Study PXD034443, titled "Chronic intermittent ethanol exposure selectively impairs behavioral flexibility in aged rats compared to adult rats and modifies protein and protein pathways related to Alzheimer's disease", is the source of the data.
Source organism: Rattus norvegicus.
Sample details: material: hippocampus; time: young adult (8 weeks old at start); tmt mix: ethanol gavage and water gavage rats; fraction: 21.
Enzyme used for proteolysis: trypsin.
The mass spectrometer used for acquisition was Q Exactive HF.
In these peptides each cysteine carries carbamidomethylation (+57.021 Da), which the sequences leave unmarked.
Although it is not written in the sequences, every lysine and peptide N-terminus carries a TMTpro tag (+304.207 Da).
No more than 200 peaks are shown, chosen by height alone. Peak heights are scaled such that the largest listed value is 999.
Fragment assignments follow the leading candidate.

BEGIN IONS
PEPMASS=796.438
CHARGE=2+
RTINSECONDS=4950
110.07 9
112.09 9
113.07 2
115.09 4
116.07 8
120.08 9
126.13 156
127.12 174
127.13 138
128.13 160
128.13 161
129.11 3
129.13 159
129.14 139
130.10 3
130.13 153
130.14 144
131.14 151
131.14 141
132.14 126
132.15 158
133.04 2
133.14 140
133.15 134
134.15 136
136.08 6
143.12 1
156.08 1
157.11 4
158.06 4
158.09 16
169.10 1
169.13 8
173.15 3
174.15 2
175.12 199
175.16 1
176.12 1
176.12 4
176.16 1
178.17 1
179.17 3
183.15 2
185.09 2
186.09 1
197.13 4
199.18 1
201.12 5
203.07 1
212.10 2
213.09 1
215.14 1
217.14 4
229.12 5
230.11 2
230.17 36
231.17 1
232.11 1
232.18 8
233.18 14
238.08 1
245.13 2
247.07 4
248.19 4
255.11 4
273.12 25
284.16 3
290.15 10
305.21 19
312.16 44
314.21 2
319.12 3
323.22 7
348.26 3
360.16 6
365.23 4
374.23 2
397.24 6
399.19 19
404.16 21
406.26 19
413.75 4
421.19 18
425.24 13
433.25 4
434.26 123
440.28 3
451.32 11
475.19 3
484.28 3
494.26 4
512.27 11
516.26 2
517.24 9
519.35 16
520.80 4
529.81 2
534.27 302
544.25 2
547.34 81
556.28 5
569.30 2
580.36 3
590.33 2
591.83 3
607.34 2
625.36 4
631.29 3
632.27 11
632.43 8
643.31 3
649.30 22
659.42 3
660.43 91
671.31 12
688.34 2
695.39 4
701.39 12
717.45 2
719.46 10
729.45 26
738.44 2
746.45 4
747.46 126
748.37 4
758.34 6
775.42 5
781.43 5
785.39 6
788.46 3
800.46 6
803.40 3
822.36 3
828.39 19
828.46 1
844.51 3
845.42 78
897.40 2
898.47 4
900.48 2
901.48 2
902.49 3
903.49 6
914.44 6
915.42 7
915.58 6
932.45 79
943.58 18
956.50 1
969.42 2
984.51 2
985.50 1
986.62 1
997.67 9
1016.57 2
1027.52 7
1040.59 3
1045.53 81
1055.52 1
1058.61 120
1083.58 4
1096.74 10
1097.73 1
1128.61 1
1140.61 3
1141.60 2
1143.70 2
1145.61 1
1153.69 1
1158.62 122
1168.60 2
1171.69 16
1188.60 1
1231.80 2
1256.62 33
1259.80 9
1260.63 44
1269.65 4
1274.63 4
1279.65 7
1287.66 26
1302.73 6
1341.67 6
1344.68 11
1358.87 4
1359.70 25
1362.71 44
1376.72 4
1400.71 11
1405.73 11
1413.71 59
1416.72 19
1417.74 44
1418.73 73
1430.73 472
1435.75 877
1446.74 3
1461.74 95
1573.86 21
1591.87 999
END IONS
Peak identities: 175.12 -> y_1, 290.15 -> y_2, 421.19 -> y_3, 534.27 -> y_4, 649.30 -> y_5, 748.37 -> y_6, 845.42 -> y_7, 932.45 -> y_8, 1045.53 -> y_9, 1158.62 -> y_10, 434.26 -> b_1, 547.34 -> b_2, 660.43 -> b_3, 747.46 -> b_4, 844.51 -> b_5, 943.58 -> b_6, 1058.61 -> b_7, 1171.69 -> b_8, 1302.73 -> b_9, 1417.74 -> b_10, 157.11 -> y_1-H2O, 158.09 -> y_1-NH3, 273.12 -> y_2-NH3, 404.16 -> y_3-NH3, 516.26 -> y_4-H2O, 517.24 -> y_4-NH3, 631.29 -> y_5-H2O, 632.27 -> y_5-NH3, 828.39 -> y_7-NH3, 914.44 -> y_8-H2O, 915.42 -> y_8-NH3, 1027.52 -> y_9-H2O, 1140.61 -> y_10-H2O, 1141.60 -> y_10-NH3, 729.45 -> b_4-H2O, 1040.59 -> b_7-H2O, 1153.69 -> b_8-H2O, 406.26 -> a_1, 519.35 -> a_2, 632.43 -> a_3, 719.46 -> a_4, 915.58 -> a_6, 1143.70 -> a_8, 1591.87 -> p, 284.16 -> int SPV, 312.16 -> int PVD, 314.21 -> int ILS, 360.16 -> int DIM, 397.24 -> int LSPV, 399.19 -> int SPVD, 425.24 -> int PVDI, 475.19 -> int DIMD, 556.28 -> int PVDIM, 671.31 -> int PVDIMD, 112.09 -> imm(R-NH3), 129.11 -> imm(R), 305.21 -> intact tag, 126.13 -> reporter ion, 127.12 -> reporter ion, 127.13 -> reporter ion, 128.13 -> reporter ion, 128.13 -> reporter ion, 129.13 -> reporter ion, 129.14 -> reporter ion, 130.13 -> reporter ion, 130.14 -> reporter ion, 131.14 -> reporter ion, 131.14 -> reporter ion, 132.14 -> reporter ion, 132.15 -> reporter ion, 133.14 -> reporter ion, 133.15 -> reporter ion, 134.15 -> reporter ion, 176.12 -> y_1 M+1
Best candidate: EILSPVDIMDR
Confidence: 99%
Other candidates: none
Matched intensity: 70%
Neutral mass: 1590.861 Da